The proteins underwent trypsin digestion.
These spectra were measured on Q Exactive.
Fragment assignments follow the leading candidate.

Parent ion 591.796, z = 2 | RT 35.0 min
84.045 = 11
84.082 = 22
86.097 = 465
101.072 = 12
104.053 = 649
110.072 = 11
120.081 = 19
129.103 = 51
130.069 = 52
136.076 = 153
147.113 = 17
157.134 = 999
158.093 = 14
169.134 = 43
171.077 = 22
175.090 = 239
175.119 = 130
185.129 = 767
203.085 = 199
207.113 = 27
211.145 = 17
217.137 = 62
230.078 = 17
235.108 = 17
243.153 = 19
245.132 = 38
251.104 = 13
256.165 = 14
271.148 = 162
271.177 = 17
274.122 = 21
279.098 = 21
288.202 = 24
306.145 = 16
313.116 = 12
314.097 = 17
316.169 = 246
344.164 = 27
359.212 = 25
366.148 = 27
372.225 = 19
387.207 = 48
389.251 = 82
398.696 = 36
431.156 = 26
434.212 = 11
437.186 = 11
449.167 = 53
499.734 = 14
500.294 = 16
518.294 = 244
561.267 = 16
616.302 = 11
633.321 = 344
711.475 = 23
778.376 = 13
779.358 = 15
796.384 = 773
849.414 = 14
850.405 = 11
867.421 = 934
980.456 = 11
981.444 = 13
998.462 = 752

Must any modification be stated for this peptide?
No, nothing to report.

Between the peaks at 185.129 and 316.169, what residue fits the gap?
The gap amounts to 131.040; the matching residue is methionine (M) at residue mass 131.040.

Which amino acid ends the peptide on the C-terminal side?
R, that is, arginine.

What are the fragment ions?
{"84.045": "immonium E-H2O", "86.097": "immonium L/I", "104.053": "immonium M", "136.076": "immonium Y", "157.134": "a2", "158.093": "y1-NH3", "175.090": "int(MA-CO)", "175.119": "y1", "185.129": "b2", "203.085": "int(MA)", "207.113": "int(AY-CO)", "217.137": "int(LM-CO)", "235.108": "int(AY)", "245.132": "int(LM)", "251.104": "int(YD-CO)", "271.177": "y2-NH3", "279.098": "int(YD)", "288.202": "y2", "316.169": "b3", "359.212": "a4", "366.148": "int(MAY)", "372.225": "y3-NH3", "387.207": "b4", "389.251": "y3", "398.696": "y6²⁺", "434.212": "y7²⁺", "499.734": "y8²⁺", "518.294": "y4", "633.321": "y5", "778.376": "y6-H2O", "779.358": "y6-NH3", "796.384": "y6", "849.414": "y7-H2O", "850.405": "y7-H2O isotope", "867.421": "y7", "980.456": "y8-H2O", "981.444": "y8-NH3", "998.462": "y8"}

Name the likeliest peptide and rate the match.
ALMAYDETLR (0.99)